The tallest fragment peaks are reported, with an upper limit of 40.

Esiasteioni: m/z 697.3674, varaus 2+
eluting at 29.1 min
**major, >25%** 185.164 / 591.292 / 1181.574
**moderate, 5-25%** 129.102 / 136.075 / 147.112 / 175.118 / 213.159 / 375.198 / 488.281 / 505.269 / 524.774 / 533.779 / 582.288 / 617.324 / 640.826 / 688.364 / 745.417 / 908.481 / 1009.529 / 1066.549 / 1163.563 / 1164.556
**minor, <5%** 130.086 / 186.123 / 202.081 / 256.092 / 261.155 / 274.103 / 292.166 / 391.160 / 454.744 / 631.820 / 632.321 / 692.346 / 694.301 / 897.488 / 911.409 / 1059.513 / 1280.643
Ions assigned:
- imm(Y), 136.08
- y1, 175.12
- a2, 185.16
- b2, 213.16
- int. N(+0.98)GT-H2O, 256.09
- int. N(+0.98)GT, 274.10
- int. YK, 292.17
- y3, 375.20
- y7^2+, 454.74
- y4, 488.28
- y8^2+, 505.27
- y9-H2O^2+, 524.77
- y9^2+, 533.78
- y10-H2O^2+, 582.29
- y10^2+, 591.29
- y5, 617.32
- y11-H2O^2+, 631.82
- y11-H2O^2+ M+1, 632.32
- y11^2+, 640.83
- p-H2O^2+, 688.36
- y6, 745.42
- y7, 908.48
- y8, 1009.53
- y9, 1066.55
- y10-H2O, 1163.56
- y10-NH3, 1164.56
- y10, 1181.57
- y11, 1280.64
Likeliest peptide: LVN(+0.98)GTYKEIAER (very strong, 99%)
Mods: deamidation on N3; Error: -3.3 ppm; Intensity explained: 90%; Taxon: Flavobacterium johnsoniae; Observed mass: 1392.720 Da

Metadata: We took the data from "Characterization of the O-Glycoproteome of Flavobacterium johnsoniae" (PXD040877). Species of origin: Flavobacterium johnsoniae UW101. Sample details: strain: UW101; extract: SDS-PAGE gel bands, trypsin digest. The digestion used trypsin. The instrument used was Orbitrap Fusion Lumos.